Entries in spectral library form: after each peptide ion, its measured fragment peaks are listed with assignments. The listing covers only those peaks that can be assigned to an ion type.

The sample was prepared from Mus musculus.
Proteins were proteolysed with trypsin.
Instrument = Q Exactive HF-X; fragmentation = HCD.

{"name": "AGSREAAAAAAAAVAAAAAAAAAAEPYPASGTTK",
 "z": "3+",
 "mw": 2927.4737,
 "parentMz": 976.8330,
 "peakList": {"1523.786": [64, "b19"], "1476.737": [114, "y16"], "1405.690": [170, "y15"], "1381.721": [84, "b17"], "1334.662": [254, "y14"], "1310.680": [77, "b16"], "1263.626": [378, "y13"], "1192.589": [498, "y12"], "1168.614": [163, "b14"], "1121.550": [534, "y11"], "1069.531": [197, "b13"], "1050.511": [435, "y10"], "1032.503": [226, "y10-H2O"], "921.467": [999, "y9"], "856.427": [168, "b10"], "833.442": [128, "b21++"], "797.918": [174, "b20++"], "762.402": [357, "b19++"], "726.881": [500, "b18++"], "691.364": [643, "b17++"], "661.353": [619, "y7"], "655.845": [725, "b16++"], "620.326": [723, "b15++"], "584.807": [484, "b14++"], "535.273": [510, "b13++"], "499.754": [390, "b12++"], "493.263": [121, "y5"], "464.237": [147, "b11++"], "343.164": [48, "int EAAA"], "313.189": [46, "int AAAV"], "285.158": [106, "int AAAA"], "242.151": [110, "int AAV"], "214.119": [123, "int AAA"]}}
Est. probability: 0.99

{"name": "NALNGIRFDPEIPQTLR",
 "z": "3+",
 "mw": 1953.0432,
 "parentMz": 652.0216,
 "peakList": {"1340.701": [37, "b12"], "1312.703": [19, "a12"], "1227.613": [199, "b11"], "1210.586": [66, "b11-NH3"], "1199.620": [32, "a11"], "1001.516": [141, "b9"], "953.541": [547, "y8"], "884.988": [623, "y15++"], "828.446": [713, "y14++"], "771.425": [216, "y13++"], "727.444": [167, "y6"], "614.362": [999, "y5"], "597.335": [87, "y5-NH3"], "517.311": [86, "y4"], "477.274": [29, "y8++"], "419.205": [20, "int RFD"], "389.251": [68, "y3"], "307.685": [321, "y5++"], "299.171": [282, "b3"], "227.102": [108, "int PE"], "186.087": [402, "b2"], "175.119": [206, "y1"], "158.092": [580, "a2"]}}
Est. probability: 0.99